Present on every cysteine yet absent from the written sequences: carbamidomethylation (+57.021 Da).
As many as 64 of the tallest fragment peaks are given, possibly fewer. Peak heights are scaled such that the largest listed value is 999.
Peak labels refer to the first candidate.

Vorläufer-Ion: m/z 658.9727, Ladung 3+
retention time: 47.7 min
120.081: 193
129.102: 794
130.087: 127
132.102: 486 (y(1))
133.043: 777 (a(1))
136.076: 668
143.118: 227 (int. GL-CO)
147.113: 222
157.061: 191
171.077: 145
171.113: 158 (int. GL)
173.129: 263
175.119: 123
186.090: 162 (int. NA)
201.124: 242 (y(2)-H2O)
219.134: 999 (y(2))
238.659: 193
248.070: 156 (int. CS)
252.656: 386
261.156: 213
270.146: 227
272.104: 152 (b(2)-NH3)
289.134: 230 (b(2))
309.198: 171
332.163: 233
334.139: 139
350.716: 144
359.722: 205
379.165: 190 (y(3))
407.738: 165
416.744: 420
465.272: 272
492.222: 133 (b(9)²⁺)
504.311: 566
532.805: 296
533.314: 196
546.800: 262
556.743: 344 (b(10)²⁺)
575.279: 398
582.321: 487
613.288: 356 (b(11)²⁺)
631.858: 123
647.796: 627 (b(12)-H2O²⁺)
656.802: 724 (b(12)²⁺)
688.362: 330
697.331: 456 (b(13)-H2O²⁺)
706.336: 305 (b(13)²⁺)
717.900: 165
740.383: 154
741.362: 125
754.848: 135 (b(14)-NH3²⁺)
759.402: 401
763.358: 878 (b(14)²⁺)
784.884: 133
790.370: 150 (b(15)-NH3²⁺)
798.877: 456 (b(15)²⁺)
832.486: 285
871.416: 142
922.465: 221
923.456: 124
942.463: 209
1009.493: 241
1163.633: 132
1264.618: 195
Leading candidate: CKGLSDNAHELSVNACSL (confidence 0.98)
Mods: only the fixed ones
Molecular formula: C79H131N25O30S2
Error: +1.4 ppm
Backbone bonds with an ion: 10 of 17
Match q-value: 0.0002
Protein match: Complement component c3b, tandem duplicate 1 (LOC127354096, A0A8C4GSL5)
Residues: 1767-1784
Taxon: Dicentrarchus labrax
Neutral mass: 1973.896 Da

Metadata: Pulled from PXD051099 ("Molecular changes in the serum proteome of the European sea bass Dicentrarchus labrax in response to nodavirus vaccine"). The material is from Dicentrarchus labrax. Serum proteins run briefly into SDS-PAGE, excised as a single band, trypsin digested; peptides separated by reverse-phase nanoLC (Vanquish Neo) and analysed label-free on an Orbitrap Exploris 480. Experimental condition: material: blood serum. Digestion: trypsin. The instrument used was Orbitrap Exploris 480.